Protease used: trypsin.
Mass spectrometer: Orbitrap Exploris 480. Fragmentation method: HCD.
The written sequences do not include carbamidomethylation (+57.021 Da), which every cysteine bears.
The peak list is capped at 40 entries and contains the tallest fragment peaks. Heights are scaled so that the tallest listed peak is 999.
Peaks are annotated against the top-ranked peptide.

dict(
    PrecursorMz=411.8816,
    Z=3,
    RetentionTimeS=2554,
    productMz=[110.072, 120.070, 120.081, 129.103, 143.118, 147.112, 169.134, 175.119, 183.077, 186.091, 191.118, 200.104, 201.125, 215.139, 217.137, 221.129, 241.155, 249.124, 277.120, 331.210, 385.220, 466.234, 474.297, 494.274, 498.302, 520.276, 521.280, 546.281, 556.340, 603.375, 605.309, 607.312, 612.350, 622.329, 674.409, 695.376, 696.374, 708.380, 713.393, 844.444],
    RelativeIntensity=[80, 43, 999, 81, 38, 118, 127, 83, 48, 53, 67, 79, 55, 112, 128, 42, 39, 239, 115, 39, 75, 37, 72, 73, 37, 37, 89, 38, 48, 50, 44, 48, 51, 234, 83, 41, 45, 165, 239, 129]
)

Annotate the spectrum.
y1 +K	147.112
y3 +HT	385.220
y4 +L	498.302
y5 +N	612.350
y6 +T	713.393
y7 +M	844.444
b2 +FE	277.120
y1-H2O	129.103
y6-H2O	695.376
y6-NH3	696.374
a2	249.124
H immonium	110.072
F immonium	120.081

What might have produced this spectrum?
FELMTNLHTK
Chance of being right: 0.99

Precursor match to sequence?
From the calculated m/z, 411.8814, an error of +0.5 ppm follows.

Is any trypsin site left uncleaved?
Missed cleavages: none.

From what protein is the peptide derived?
Proteasome activator complex subunit 1 (Psme1, P97371), residues 157 to 166.